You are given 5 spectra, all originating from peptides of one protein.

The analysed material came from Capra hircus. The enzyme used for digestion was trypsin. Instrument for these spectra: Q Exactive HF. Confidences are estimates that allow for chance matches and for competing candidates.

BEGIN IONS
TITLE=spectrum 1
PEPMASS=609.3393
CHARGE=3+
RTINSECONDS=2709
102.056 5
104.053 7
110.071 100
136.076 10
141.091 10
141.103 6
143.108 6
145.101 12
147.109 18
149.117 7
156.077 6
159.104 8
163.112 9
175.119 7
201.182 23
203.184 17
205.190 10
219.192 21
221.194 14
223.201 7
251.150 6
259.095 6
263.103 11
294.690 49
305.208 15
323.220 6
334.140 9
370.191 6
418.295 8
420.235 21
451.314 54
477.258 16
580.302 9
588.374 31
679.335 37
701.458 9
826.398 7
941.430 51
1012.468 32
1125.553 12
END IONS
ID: [iTRAQ8plex]-DGMAFN[Deamidated]ALIHK[iTRAQ8plex] (high, 99%)
Interpreted peaks: 451.314 [y1]; 588.374 [y2]; 294.690 [y2++]; 701.458 [y3]; 420.235 [b1]; 477.258 [b2]; 679.335 [b4]; 826.398 [b5]; 941.430 [b6]; 1012.468 [b7]; 1125.553 [b8]; 580.302 [a3]; 251.150 [internal IH]; 263.103 [internal FN[Deamidated]]; 334.140 [internal AFN[Deamidated]]; 104.053 [imm. M]; 110.071 [imm. H]

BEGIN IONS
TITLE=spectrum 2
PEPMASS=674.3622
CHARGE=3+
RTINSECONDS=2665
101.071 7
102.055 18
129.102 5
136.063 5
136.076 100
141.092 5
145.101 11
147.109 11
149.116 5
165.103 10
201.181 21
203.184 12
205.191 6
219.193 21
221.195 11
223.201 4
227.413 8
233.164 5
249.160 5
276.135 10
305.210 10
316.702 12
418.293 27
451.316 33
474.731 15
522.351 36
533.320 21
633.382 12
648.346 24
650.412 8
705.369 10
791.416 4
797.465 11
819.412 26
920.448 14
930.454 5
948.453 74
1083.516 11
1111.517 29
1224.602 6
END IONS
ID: [iTRAQ8plex]-LN[Deamidated]DGNEYLFQAK[iTRAQ8plex] (high, 99%)
Interpreted peaks: 451.316 [y1]; 522.351 [y2]; 650.412 [y3]; 418.293 [b1]; 533.320 [b2]; 648.346 [b3]; 705.369 [b4]; 819.412 [b5]; 948.453 [b6]; 1111.517 [b7]; 1224.602 [b8]; 633.382 [y3-NH3]; 930.454 [b6-H2O]; 791.416 [a5]; 1083.516 [a7]; 276.135 [internal FQ]; 101.071 [imm. Q]; 102.055 [imm. E]; 136.076 [imm. Y]; 305.210 [tag ion]

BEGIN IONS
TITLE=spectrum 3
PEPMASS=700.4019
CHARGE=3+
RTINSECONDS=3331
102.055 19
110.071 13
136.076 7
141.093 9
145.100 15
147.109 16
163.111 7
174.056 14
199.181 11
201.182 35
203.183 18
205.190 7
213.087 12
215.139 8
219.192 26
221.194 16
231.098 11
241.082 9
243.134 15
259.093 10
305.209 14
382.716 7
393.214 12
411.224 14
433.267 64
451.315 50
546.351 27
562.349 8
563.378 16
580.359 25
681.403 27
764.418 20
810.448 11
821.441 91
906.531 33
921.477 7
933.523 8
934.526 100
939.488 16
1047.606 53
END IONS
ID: [iTRAQ8plex]-QLW[Dioxidation]GLLIEETEK[iTRAQ8plex] (fairly high, 90%)
Interpreted peaks: 451.315 [y1]; 580.359 [y2]; 681.403 [y3]; 810.448 [y4]; 939.488 [y5]; 433.267 [b1]; 546.351 [b2]; 764.418 [b3]; 821.441 [b4]; 934.526 [b5]; 1047.606 [b6]; 562.349 [y2-H2O]; 921.477 [y5-H2O]; 906.531 [a5]; 213.087 [internal ET-H2O]; 215.139 [internal IE-CO]; 231.098 [internal ET]; 243.134 [internal IE]; 102.055 [imm. E]; 305.209 [tag ion]

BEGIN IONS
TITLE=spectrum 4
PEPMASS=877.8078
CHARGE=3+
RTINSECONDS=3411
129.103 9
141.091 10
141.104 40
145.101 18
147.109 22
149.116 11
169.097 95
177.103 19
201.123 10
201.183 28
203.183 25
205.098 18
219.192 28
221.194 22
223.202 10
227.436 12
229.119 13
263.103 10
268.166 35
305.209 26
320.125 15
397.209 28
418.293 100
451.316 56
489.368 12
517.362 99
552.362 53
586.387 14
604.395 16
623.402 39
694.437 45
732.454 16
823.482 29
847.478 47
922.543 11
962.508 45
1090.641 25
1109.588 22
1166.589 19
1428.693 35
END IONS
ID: [iTRAQ8plex]-LVSQDN[Deamidated]FGFDLPAVEAATK[iTRAQ8plex] (high, 99%)
Interpreted peaks: 451.316 [y1]; 552.362 [y2]; 623.402 [y3]; 694.437 [y4]; 823.482 [y5]; 922.543 [y6]; 1090.641 [y8]; 418.293 [b1]; 517.362 [b2]; 604.395 [b3]; 732.454 [b4]; 847.478 [b5]; 962.508 [b6]; 1109.588 [b7]; 1166.589 [b8]; 1428.693 [b10]; 586.387 [b3-H2O]; 489.368 [a2]; 169.097 [internal PA]; 177.103 [internal FG-CO]; 201.123 [internal DL-CO]; 205.098 [internal FG]; 229.119 [internal DL]; 263.103 [internal N[Deamidated]F]; 268.166 [internal PAV]; 320.125 [internal N[Deamidated]FG]; 397.209 [internal DLPA]; 305.209 [tag ion]

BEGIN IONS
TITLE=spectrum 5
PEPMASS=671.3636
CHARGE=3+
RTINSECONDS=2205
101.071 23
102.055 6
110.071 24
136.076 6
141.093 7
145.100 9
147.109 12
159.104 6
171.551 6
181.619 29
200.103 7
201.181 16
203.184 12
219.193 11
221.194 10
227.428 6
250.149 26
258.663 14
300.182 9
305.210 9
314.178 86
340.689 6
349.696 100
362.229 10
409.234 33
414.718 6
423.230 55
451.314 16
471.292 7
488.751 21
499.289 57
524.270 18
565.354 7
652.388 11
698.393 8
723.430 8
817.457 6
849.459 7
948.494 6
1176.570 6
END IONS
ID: [iTRAQ8plex]-H[Carbamidomethyl]QAFMAELASNK[iTRAQ8plex] (fairly high, 90%)
Interpreted peaks: 451.314 [y1]; 565.354 [y2]; 652.388 [y3]; 723.430 [y4]; 499.289 [b1]; 250.149 [b1++]; 314.178 [b2++]; 698.393 [b3]; 349.696 [b3++]; 423.230 [b4++]; 488.751 [b5++]; 524.270 [b6++]; 1176.570 [b7]; 340.689 [b3-H2O++]; 414.718 [b4-NH3++]; 471.292 [a1]; 200.103 [internal QA]; 101.071 [imm. Q]; 102.055 [imm. E]; 110.071 [imm. H]; 305.210 [tag ion]

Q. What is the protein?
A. Spectrin beta chain (SPTBN1, A0A8C2XT25).